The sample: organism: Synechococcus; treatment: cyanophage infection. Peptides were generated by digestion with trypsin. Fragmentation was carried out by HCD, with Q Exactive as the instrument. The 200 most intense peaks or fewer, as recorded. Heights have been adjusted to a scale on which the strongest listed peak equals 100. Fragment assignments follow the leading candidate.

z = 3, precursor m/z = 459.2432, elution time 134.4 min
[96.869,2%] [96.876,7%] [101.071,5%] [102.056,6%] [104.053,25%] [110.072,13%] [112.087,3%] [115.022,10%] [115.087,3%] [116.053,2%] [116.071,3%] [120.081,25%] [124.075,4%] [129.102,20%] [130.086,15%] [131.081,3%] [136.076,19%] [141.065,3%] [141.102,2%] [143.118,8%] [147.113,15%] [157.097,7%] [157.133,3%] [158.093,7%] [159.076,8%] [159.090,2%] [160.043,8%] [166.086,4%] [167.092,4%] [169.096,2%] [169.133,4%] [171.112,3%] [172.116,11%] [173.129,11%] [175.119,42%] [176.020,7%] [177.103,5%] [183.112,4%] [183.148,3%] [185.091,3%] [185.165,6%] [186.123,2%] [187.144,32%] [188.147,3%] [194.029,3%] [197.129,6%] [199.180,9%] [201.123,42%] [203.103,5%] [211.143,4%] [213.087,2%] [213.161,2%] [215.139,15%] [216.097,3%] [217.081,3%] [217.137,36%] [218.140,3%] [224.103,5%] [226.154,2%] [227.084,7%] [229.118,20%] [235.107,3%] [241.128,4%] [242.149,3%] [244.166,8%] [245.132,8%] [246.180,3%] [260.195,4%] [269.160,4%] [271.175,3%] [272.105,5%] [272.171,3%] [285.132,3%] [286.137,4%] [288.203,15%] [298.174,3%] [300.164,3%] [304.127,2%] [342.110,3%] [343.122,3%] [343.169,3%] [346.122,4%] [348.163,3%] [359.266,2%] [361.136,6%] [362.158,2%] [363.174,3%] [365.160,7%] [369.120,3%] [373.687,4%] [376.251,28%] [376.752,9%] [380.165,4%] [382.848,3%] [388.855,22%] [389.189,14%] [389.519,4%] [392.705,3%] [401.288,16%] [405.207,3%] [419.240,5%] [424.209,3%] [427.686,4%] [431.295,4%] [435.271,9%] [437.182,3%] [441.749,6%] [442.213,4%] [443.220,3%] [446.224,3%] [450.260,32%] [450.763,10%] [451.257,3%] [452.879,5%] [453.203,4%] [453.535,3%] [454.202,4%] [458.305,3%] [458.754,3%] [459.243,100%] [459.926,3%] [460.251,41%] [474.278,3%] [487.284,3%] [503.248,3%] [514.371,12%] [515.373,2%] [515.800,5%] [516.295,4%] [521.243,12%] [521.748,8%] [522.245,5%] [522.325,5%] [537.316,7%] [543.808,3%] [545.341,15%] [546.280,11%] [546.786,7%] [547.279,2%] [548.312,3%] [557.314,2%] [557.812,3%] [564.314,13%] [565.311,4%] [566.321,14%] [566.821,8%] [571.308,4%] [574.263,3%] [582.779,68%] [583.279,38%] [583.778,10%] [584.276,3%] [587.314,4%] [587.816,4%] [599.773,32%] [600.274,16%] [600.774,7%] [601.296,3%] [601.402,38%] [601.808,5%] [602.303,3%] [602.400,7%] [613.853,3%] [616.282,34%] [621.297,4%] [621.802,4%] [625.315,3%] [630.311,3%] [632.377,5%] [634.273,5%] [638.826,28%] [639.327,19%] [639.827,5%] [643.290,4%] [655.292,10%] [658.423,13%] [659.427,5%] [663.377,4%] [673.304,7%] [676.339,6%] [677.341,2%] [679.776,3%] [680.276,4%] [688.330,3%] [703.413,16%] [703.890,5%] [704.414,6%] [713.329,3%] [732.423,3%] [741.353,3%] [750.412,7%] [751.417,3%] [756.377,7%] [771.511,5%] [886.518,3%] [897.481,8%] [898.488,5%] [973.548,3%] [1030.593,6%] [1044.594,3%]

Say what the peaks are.
175.119 = y1 +R | 288.203 = y2 +I | 435.271 = y3 +F | 564.314 = y4 +E | 663.377 = y5 +V | 750.412 = y6 +S | 897.481 = y7 +F | 546.280 = y8++ +H[Carbamidomethyl] | 638.826 = y10++ +GQ | 157.097 = b2 +VG | 713.329 = b6 | 601.296 = b10++ | 158.093 = y1-NH3 | 271.175 = y2-NH3 | 601.808 = y9-NH3++ | 630.311 = y10-NH3++ | 348.163 = b6-H2O++ | 129.102 = a2 | 459.243 = precursor+++ | 101.071 = immonium Q | 102.056 = immonium E | 110.072 = immonium H | 112.087 = immonium R-NH3 | 120.081 = immonium F | 546.786 = y8++ iso1 | 639.327 = y10++ iso1 | 639.827 = y10++ iso2 | 751.417 = y6 iso1 | 898.488 = y7 iso1

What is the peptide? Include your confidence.
* VGQH[Carbamidomethyl]FSVEFIR: good, 90%

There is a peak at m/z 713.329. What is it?
The signal at m/z 713.329 corresponds to b6, namely the first 6 residues (VGQHFS), charge 1+.

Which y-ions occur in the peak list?
y1, y2, y3, y4, y5, y6, y7, y8 and y10.